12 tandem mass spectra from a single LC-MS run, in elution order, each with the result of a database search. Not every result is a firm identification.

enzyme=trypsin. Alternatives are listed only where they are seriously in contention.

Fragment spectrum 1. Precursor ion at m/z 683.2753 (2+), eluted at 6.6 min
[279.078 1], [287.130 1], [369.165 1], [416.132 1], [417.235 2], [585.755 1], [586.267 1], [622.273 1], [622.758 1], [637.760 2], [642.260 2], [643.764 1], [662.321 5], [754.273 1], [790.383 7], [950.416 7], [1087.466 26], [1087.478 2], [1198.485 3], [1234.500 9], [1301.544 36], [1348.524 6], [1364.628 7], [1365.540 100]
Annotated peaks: 279.078 [b2]; 287.130 [y2-17]; 416.132 [b3]; 417.235 [y3]; 662.321 [y5]; 754.273 [b6-64]; 790.383 [y6]; 950.416 [y7]; 1087.478 [y8]; 1234.500 [y9]; 1365.540 [prec]
Candidate: MM(+15.99)HC(+57.02)QNMLER (leaning); or M(+15.99)MHC(+57.02)QNMLER (doubtful)
Same sequence; the site is what is uncertain.

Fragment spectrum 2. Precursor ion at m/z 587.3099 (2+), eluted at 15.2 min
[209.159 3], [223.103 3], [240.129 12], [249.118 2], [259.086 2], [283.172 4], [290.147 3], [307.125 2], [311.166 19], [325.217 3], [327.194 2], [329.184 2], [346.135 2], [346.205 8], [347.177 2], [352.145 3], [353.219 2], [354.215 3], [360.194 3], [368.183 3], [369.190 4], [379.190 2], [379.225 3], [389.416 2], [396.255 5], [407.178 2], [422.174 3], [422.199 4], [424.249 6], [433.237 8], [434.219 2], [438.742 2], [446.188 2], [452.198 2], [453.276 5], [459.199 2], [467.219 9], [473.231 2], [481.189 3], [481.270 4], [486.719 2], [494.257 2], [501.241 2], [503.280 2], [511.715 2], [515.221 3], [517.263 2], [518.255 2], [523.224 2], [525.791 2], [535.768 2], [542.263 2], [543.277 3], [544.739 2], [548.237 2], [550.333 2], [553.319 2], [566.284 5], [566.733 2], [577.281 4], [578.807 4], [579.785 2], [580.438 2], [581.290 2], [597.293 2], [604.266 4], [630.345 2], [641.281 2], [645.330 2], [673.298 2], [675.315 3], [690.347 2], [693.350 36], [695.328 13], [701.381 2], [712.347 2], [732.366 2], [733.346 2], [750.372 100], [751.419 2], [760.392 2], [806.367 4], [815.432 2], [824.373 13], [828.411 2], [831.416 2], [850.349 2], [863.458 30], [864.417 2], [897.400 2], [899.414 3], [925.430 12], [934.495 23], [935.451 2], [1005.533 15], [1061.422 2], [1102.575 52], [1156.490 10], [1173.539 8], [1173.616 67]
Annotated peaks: 240.129 [b3]; 283.172 [a4]; 311.166 [b4]; 329.184 [y3-17]; 346.205 [y3]; 347.177 [y6^2]; 396.255 [a5]; 424.249 [b5]; 433.237 [y4]; 453.276 [a6]; 481.270 [b6]; 494.257 [y10-18^2]; 503.280 [y10^2]; 543.277 [y11-17^2]; 578.807 [prec-17^2]; 693.350 [y6]; 732.366 [y7-18]; 733.346 [y7-17]; 750.372 [y7]; 828.411 [b9]; 863.458 [y8]; 934.495 [y9]; 1005.533 [y10]; 1102.575 [y11]; 1173.616 [prec]
Candidate: APAAIGPYSQAK (confident)
Probable co-eluting peptide: SYTEEVYER (2+), giving 352.145 [b3]; 467.219 [y3]; 481.189 [b4]; 566.284 [y4]; 695.328 [y5]; 824.373 [y6]

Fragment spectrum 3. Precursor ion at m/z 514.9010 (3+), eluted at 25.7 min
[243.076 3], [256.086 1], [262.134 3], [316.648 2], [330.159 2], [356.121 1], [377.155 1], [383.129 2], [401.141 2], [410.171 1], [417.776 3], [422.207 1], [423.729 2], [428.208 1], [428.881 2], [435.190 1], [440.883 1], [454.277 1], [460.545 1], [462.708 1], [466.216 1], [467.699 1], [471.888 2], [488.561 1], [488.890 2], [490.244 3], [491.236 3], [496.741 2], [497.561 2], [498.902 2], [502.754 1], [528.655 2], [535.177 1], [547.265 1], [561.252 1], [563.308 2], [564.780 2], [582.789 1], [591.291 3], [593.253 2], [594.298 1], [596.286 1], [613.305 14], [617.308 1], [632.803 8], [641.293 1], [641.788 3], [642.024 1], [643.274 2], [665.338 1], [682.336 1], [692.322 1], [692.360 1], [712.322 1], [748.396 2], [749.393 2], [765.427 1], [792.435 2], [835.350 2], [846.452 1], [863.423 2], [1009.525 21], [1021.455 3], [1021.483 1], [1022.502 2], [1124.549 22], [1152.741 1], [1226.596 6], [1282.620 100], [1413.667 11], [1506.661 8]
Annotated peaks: 243.076 [b2-18]; 262.134 [y2]; 401.141 [b4-18]; 423.729 [y7^2]; 428.208 [y11^3]; 467.699 [b8-18^2]; 471.888 [y12^3]; 490.244 [y4]; 591.291 [y5]; 613.305 [y10^2]; 632.803 [y11-18^2]; 641.293 [b11^2]; 835.350 [b7-18]; 846.452 [y7]; 1009.525 [y8]; 1124.549 [y9]; 1282.620 [y11]; 1413.667 [y12]
Candidate: EMGTDYRVTIDDK (confident)

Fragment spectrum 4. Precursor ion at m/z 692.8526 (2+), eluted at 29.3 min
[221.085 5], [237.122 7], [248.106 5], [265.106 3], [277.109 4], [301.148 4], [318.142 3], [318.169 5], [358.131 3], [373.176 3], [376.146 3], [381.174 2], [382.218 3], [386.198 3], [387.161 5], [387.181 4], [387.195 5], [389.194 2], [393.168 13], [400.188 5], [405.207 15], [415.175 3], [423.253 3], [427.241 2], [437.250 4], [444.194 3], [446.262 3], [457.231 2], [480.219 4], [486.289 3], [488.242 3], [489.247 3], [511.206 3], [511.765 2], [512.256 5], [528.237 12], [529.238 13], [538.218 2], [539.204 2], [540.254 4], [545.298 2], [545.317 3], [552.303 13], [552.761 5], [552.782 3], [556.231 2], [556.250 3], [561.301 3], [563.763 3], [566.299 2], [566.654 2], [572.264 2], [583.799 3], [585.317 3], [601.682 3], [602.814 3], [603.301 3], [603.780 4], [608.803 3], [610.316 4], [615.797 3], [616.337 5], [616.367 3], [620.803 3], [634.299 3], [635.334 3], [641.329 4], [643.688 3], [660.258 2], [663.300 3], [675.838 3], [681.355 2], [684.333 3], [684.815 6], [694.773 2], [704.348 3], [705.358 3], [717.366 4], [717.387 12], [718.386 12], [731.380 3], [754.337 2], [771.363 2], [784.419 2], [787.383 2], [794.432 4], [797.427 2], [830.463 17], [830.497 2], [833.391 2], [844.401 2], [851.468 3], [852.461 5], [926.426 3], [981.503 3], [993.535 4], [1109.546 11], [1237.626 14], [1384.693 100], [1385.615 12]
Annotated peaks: 387.195 [b3-18]; 405.207 [b3]; 540.254 [b9-18^2]; 552.303 [y4]; 610.316 [y10-18^2]; 681.355 [y5]; 684.333 [prec-17^2]; 704.348 [b6]; 794.432 [y6]; 833.391 [b7]; 851.468 [y7]; 1109.546 [y9]; 1237.626 [y10]; 1384.693 [prec]
Candidate: FKEEGIEYTIR (confident)

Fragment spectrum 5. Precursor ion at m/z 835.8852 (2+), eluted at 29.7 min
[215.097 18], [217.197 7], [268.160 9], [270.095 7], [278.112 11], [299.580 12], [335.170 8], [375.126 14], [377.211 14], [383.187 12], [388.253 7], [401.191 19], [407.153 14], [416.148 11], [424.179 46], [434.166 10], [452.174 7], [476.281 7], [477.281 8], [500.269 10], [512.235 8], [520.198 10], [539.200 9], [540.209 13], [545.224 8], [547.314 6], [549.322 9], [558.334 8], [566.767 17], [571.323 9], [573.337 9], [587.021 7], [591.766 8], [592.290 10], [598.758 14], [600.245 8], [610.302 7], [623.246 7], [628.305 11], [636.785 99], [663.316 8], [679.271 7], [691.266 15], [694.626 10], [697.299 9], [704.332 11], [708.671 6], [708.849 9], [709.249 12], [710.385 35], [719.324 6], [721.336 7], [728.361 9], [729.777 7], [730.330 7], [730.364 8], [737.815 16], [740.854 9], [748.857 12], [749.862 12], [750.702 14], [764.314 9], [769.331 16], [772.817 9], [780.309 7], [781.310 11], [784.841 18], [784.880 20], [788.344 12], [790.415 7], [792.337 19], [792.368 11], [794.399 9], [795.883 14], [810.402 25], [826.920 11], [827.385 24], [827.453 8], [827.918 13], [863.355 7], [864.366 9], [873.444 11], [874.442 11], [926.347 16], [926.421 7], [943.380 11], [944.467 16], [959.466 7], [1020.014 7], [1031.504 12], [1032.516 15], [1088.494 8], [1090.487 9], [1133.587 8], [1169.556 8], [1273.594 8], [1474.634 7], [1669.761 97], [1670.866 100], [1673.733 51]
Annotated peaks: 377.211 [y3]; 424.179 [a5]; 434.166 [b5-18]; 452.174 [b5]; 476.281 [y4]; 539.200 [b6]; 547.314 [y5]; 610.302 [y11^2]; 710.385 [y6]; 748.857 [y14^2]; 780.309 [b9-18]; 792.368 [y15^2]; 827.385 [prec-17^2]; 873.444 [y7]; 874.442 [y7 13C]; 943.380 [b10-18]; 944.467 [y8]; 1031.504 [y9]; 1032.516 [y9 13C]
Candidate: SSGGYSTSAYYAVTTR (fairly confident)

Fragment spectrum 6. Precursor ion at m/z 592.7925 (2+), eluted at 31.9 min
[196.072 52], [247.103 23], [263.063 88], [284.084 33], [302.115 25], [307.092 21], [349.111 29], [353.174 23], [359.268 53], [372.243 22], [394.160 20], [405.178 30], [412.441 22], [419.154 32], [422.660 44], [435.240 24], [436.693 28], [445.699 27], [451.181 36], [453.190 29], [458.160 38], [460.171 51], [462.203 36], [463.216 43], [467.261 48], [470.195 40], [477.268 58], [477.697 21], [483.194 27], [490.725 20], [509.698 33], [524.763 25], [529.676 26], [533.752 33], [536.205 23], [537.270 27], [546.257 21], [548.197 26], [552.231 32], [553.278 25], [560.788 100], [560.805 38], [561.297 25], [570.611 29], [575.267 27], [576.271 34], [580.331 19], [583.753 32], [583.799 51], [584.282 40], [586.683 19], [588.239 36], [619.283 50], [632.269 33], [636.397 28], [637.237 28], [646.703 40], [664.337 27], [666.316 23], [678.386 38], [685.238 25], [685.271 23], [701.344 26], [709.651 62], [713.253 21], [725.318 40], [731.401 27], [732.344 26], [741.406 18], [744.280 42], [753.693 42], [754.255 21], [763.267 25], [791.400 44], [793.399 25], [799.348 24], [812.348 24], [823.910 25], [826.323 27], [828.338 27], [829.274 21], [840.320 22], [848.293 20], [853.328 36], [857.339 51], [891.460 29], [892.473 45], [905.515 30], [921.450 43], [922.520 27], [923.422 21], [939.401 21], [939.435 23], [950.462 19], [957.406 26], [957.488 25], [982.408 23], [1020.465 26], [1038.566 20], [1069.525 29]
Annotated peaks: 359.268 [y3]; 583.799 [prec-18^2]; 584.282 [prec-17^2]; 713.253 [b6]; 826.323 [b7]; 905.515 [y8-17]; 922.520 [y8]; 939.401 [b8]; 1020.465 [b9-18]
Candidate: M(+15.99)DGTEYIIVK (fairly confident)

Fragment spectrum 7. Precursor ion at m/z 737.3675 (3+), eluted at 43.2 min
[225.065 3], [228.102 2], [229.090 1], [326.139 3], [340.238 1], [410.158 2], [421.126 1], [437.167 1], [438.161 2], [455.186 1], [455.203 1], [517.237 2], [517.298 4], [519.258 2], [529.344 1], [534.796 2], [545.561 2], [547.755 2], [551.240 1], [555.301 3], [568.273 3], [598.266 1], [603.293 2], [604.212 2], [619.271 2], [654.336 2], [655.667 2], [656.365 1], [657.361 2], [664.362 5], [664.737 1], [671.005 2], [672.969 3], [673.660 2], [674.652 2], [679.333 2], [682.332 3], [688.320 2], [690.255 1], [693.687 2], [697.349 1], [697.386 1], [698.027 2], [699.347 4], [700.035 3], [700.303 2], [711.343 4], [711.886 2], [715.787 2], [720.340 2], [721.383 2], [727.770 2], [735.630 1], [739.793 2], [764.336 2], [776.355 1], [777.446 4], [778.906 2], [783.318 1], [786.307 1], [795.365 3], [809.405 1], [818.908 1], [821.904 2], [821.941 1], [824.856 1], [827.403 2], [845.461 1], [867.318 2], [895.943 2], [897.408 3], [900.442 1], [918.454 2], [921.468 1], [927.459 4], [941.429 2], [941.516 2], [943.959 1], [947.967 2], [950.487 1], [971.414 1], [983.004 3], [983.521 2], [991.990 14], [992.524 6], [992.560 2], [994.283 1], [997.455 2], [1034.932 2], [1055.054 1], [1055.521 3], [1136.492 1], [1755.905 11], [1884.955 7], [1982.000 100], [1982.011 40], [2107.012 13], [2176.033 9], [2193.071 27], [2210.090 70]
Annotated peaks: 229.090 [b2]; 326.139 [b3]; 438.161 [b4-17]; 455.186 [b4]; 517.298 [y4]; 534.796 [y8^2]; 551.240 [b5-17]; 568.273 [b5]; 656.365 [y10^2]; 664.362 [y5]; 711.886 [y11-18^2]; 777.446 [y6]; 821.904 [y13^2]; 983.004 [y16-17^2]; 1755.905 [y14]; 1884.955 [y15]; 1982.011 [y16]; 2210.090 [prec]
Candidate: NNPEISDEDKKYIFEQLK (fairly confident)

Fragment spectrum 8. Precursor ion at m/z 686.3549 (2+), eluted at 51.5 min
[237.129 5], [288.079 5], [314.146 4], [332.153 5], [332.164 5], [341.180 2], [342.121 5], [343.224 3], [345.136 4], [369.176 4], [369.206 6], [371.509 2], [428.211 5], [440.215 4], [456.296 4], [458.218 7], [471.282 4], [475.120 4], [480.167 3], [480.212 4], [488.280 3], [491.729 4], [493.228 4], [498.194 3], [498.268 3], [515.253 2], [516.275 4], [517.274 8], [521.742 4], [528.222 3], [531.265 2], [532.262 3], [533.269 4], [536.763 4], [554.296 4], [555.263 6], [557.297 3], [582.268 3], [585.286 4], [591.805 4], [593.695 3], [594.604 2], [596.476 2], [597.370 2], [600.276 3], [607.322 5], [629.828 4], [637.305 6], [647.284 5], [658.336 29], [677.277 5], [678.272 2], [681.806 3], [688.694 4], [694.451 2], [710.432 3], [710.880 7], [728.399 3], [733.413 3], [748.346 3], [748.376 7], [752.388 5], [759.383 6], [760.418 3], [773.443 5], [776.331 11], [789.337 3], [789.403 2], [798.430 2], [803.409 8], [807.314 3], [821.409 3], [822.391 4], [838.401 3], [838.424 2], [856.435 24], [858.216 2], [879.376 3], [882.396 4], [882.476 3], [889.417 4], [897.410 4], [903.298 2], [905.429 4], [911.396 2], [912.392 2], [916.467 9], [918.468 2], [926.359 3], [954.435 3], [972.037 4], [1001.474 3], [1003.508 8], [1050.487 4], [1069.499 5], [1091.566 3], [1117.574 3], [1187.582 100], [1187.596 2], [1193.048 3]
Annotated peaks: 369.206 [b4]; 488.280 [a5]; 498.268 [b5-18]; 516.275 [b5]; 536.763 [y10-18^2]; 585.286 [y11-18^2]; 629.828 [y12^2]; 658.336 [y6]; 759.383 [y7]; 838.424 [y8-18]; 856.435 [y8]; 1003.508 [y9]; 1187.596 [y11]
Candidate: IAPSFPTPEDLGK (confident)

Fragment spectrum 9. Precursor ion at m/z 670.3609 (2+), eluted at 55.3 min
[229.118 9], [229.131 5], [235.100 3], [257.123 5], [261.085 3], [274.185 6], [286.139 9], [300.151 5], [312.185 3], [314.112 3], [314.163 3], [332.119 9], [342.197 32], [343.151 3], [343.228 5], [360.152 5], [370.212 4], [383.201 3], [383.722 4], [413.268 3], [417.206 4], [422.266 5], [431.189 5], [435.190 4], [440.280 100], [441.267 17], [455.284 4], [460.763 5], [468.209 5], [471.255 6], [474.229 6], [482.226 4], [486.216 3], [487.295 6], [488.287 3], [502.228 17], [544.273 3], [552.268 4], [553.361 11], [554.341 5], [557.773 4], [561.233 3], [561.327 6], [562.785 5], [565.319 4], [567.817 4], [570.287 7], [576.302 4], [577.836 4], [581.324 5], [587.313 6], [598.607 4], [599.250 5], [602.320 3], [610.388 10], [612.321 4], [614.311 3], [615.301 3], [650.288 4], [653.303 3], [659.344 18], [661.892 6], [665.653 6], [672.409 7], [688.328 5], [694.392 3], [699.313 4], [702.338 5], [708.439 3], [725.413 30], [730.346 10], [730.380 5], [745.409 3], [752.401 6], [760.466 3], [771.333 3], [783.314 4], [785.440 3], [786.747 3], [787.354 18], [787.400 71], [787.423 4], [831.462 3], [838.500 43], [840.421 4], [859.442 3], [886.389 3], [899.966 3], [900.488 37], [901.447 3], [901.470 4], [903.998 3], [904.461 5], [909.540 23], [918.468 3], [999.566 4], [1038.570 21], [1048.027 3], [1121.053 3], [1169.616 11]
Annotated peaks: 286.139 [internal LDG]; 300.151 [internal ALD]; 343.228 [y3]; 360.152 [internal VME]; 431.189 [b4]; 440.280 [y4]; 502.228 [b5]; 553.361 [y5]; 576.302 [y11-18^2]; 587.313 [a6]; 610.388 [y6]; 615.301 [b6]; 702.338 [a7]; 725.413 [y7]; 730.346 [b7]; 787.354 [b8]; 838.500 [y8]; 909.540 [y9]; 1038.570 [y10]; 1169.616 [y11]
Candidate: AVMEALDGLPPVK (confident)
Probable co-eluting peptide: DILVIGAGDGGVVR (2+), giving 229.118 [b2]; 274.185 [y2]; 342.197 [b3]; 441.267 [b4]; 487.295 [y5]; 602.320 [y6]; 659.344 [y7]; 730.380 [y8]; 787.400 [y9]

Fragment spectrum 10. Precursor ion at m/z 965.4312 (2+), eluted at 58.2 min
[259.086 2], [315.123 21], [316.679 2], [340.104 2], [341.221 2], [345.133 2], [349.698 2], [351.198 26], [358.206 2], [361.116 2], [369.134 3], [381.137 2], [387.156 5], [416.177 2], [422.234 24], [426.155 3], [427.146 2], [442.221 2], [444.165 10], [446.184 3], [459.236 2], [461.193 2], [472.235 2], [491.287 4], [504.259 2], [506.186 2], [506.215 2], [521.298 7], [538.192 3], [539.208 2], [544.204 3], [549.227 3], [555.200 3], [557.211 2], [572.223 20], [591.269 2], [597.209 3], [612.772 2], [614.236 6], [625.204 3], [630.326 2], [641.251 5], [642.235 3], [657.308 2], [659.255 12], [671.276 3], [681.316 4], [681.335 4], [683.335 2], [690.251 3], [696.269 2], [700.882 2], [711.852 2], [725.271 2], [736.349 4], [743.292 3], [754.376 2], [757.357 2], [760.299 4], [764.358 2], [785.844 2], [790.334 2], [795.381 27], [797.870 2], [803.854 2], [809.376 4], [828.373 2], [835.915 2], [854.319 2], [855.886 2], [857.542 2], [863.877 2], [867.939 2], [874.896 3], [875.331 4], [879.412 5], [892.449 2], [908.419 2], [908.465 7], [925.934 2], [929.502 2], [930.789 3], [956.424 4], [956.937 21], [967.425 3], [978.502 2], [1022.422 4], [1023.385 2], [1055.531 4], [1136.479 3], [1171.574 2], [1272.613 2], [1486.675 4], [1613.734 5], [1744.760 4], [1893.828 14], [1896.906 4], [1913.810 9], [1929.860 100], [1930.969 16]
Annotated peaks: 315.123 [b3]; 351.198 [y3]; 422.234 [y4]; 426.155 [b4-18]; 427.146 [b4-17]; 444.165 [b4]; 446.184 [internal EQST]; 521.298 [y5]; 555.200 [b5-17]; 572.223 [b5]; 641.251 [b6-18]; 642.235 [b6-17]; 659.255 [b6]; 681.335 [y6]; 743.292 [b7-17]; 760.299 [b7]; 795.381 [y7]; 863.877 [y15-18^2]; 875.331 [b8]; 908.419 [y16^2]; 908.465 [y8]; 956.424 [prec-18^2]; 956.937 [prec-17^2]; 1022.422 [b9]; 1055.531 [y9]; 1486.675 [y13]; 1744.760 [y15]
Candidate: NAEEQSTDFINC(+57.02)VAFGK (confident)

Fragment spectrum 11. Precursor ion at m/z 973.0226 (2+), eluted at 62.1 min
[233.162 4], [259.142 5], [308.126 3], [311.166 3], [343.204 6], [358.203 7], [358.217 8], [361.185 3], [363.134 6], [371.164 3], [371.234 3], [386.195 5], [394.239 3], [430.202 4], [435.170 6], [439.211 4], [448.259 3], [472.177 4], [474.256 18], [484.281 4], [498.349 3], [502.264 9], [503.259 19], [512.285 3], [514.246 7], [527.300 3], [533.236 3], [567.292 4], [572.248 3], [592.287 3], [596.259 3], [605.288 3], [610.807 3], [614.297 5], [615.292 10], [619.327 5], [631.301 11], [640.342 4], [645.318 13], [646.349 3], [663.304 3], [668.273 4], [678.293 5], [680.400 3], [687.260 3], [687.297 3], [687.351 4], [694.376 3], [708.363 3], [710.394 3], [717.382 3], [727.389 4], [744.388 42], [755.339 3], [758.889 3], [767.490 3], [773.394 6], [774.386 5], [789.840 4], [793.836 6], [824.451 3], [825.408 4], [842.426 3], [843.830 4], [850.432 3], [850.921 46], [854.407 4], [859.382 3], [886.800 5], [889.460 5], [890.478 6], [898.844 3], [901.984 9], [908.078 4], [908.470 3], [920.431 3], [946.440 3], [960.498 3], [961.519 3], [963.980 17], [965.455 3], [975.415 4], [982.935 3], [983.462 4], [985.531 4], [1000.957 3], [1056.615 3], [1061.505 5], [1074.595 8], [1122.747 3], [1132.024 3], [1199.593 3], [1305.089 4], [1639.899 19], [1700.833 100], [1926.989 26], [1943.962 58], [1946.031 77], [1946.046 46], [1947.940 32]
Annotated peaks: 645.318 [b6]; 773.394 [b7]; 889.460 [y10]; 901.984 [y18^2]; 960.498 [y11]; 985.531 [b9]; 1639.899 [y17]
Candidate: AAYPELQVIAGNVATGAATK (fairly confident)

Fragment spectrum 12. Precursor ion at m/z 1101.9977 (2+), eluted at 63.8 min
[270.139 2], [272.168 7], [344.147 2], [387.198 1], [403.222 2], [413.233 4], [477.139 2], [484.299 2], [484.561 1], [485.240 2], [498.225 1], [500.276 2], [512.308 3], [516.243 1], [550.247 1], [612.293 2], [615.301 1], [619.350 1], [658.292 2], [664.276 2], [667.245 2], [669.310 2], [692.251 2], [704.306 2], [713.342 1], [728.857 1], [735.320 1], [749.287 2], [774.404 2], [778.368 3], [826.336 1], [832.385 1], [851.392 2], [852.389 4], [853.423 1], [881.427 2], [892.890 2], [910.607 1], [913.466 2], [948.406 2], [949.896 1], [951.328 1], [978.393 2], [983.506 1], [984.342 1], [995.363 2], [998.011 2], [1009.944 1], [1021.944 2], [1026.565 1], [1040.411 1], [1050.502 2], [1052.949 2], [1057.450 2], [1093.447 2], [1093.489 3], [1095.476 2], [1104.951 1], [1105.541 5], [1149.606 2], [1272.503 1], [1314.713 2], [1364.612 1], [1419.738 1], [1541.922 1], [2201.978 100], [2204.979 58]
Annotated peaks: 272.168 [y2]; 387.198 [y3]; 500.276 [y4]; 612.293 [b6]; 615.301 [y5]; 669.310 [b7]; 778.368 [y6]; 832.385 [b8]; 1009.944 [y17^2]; 1093.489 [prec-17^2]
Candidate: SPLADQGYDISDYYDIDPR (fairly confident)